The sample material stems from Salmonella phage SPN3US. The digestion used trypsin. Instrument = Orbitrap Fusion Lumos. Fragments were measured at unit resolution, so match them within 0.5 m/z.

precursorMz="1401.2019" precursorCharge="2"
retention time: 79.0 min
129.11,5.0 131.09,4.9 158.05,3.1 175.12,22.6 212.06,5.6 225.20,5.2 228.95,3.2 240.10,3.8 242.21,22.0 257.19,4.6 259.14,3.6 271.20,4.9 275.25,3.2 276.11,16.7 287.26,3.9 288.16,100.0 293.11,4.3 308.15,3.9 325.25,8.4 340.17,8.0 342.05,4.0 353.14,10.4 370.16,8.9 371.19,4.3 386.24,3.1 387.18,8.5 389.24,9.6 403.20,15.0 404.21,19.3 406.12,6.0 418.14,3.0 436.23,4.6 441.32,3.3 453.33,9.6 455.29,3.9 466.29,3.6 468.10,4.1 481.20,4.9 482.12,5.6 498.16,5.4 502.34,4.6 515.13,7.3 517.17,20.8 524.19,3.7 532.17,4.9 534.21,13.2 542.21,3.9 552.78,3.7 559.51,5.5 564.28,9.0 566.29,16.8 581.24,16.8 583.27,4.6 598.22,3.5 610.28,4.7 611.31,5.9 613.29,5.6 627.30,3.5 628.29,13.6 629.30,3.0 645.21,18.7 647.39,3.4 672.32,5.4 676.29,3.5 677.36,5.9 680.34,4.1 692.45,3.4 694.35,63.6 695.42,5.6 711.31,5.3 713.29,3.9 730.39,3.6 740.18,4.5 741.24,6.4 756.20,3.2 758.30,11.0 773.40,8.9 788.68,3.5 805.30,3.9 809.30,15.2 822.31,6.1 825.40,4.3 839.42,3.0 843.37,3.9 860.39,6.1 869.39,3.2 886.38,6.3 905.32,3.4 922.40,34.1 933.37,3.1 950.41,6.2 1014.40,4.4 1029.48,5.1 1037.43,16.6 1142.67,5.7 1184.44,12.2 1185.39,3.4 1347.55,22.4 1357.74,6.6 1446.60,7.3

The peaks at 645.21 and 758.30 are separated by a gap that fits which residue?
Difference 113.09, in line with leucine or isoleucine (L/I) (residue mass 113.08).

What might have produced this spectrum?
LQM(+15.99)QQLQQNNIVYFDLDKYDIR (99%)

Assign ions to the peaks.
288.16 = y2, 694.35 = y5, 922.40 = y7, 175.12 = y1, 1347.55 = y10, 242.21 = b2, 517.17 = b4, 645.21 = b5, 566.29 = y4, 1037.43 = y8, 809.30 = y6, 403.20 = y3, 628.29 = b5-NH3, 1184.44 = y9, 758.30 = b6, 389.24 = b3, 1446.60 = y11, 741.24 = b6-NH3, 886.38 = b7, 677.36 = y5-NH3, 695.42 = y5+i, 225.20 = b2-NH3, 271.20 = y2-NH3, 1014.40 = b8, 730.39 = a6, 627.30 = b5-H2O, 676.29 = y5-H2O, 1185.39 = y9+i, 869.39 = b7-NH3, 158.05 = y1-NH3, 629.30 = b5-NH3+i

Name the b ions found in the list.
b2, b3, b4, b5, b6, b7 and b8.

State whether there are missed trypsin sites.
Cleavage did not occur after K18; the total is 1.